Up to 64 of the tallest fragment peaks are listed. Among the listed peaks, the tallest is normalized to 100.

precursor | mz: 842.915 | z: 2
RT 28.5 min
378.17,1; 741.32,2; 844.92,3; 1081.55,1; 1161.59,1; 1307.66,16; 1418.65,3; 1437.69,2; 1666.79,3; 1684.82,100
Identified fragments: 378.17 -> b3, 741.32 -> b6, 1081.55 -> y10, 1307.66 -> y12, 1684.82 -> precursor
Leading candidate: TFEPEHADQLEAGIK (low, 60%)

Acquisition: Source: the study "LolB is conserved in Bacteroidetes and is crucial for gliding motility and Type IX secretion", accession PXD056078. Origin (species): Flavobacterium johnsoniae. The sample was digested using trypsin. Instrument used: timsTOF Pro.